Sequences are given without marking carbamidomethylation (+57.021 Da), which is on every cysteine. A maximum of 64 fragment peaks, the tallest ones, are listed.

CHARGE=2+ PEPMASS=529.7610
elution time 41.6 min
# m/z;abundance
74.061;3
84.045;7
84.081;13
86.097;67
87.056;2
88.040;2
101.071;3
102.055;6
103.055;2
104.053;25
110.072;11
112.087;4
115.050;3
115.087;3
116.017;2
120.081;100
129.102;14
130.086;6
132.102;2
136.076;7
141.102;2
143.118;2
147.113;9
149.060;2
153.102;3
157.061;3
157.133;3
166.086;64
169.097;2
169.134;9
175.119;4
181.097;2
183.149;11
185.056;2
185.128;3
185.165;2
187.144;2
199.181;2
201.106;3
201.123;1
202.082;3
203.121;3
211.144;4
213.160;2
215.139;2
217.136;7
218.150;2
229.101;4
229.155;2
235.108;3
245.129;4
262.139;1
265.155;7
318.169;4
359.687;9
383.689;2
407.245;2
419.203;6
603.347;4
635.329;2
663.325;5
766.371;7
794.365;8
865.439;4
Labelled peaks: 88.04 is imm(D), 104.05 is imm(M), 112.09 is imm(R-NH3), 120.08 is imm(F), 166.09 is y1, 235.11 is a2, 245.13 is int PF, 265.16 is y2, 419.20 is b3, 635.33 is a5, 663.33 is b5, 766.37 is a6, 794.37 is b6
Likeliest peptide: FDRPFMVF
Match confidence: high, 90%
Modifications: none
Formula: C52H71N11O11S
Bonds covered: 4 of 7
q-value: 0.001
Termini: one end was not made by the enzyme
Order not fixed by the main ion series: F1-R3, P4-F5

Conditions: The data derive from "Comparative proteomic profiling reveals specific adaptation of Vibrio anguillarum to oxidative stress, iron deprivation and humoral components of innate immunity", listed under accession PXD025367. Experimental condition: organism: Vibrio anguillarum. Protease for the digest: trypsin. These are HCD spectra acquired on Q Exactive.